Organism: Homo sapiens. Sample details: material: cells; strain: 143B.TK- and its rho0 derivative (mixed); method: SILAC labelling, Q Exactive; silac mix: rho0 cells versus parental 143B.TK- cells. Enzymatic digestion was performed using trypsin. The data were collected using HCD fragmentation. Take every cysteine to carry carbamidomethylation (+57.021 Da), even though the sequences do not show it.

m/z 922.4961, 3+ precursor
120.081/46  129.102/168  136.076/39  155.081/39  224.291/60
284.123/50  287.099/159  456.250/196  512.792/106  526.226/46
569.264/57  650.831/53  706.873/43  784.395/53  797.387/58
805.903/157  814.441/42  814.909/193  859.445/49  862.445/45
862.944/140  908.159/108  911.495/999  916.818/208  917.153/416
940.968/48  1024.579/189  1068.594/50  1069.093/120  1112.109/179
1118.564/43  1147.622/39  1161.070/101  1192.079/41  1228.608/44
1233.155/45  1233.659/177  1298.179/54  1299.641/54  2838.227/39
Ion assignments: 129.102 -> y1-H2O, 284.123 -> b2-NH3, 456.250 -> y8++, 512.792 -> y9++, 526.226 -> b5-NH3, 706.873 -> b14++, 805.903 -> b16-H2O++, 814.441 -> y7, 814.909 -> b16++, 862.445 -> b17-H2O++, 862.944 -> b17-NH3++, 911.495 -> y8, 916.818 -> precursor-NH3+++, 917.153 -> precursor-NH3+++ M+1, 1024.579 -> y9, 1068.594 -> y20++, 1069.093 -> y20++ M+1, 1112.109 -> y21++, 1147.622 -> y22++, 1228.608 -> b12, 1233.155 -> y24++, 1299.641 -> b13
Rank 1: [Carbamyl]-KEGNASGVSLLEALDTILPPTRPTDK - 90%
Modified residues: carbamylation on the N-terminus
Chemical formula: C119H201N33O42
Theoretical neutral mass: 2764.4607 Da
Precursor mass error: +2.1 ppm
Matched intensity: 74%
Cleavages seen: 11 of 25
Organism: Homo sapiens